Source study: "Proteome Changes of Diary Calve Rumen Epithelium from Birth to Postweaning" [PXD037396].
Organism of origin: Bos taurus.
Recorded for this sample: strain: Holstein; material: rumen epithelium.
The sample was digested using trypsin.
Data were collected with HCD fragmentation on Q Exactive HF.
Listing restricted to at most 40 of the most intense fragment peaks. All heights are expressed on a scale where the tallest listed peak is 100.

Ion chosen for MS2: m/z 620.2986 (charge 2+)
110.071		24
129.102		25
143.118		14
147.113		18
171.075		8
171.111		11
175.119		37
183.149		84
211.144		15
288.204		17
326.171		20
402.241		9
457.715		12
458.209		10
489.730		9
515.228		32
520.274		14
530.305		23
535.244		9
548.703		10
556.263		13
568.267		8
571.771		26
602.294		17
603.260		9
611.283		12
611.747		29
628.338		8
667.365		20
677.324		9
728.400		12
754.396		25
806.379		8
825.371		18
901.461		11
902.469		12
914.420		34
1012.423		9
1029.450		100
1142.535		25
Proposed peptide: PIDC(cam)SHQNLR
ID confidence: 99%
Calculated monoisotopic mass: 1238.5826 Da; Precursor error: +0.0 ppm; Share of listed intensity explained: 65%; Bonds covered: 9 of 9; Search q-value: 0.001; Source protein: Alpha-2-macroglobulin like 1 (A2ML1, F1MB32); Position in protein: 692-701; Taxon: Bos taurus; Observed mass: 1238.583 Da; Order not fixed by the main ion series: none
Explained peaks:
* 175.119 = y1 +R
* 288.204 = y2 +L
* 402.241 = y3 +N
* 530.305 = y4 +Q
* 667.365 = y5 +H
* 754.396 = y6 +S
* 914.420 = y7 +C(cam)
* 457.715 = y7 2+
* 1029.450 = y8 +D
* 515.228 = y8 2+
* 1142.535 = y9 +I
* 571.771 = y9 2+
* 211.144 = b2 +PI
* 326.171 = b3 +D
* 1012.423 = y8-NH3
* 183.149 = a2
* 611.283 = p-H2O 2+
* 110.071 = immonium H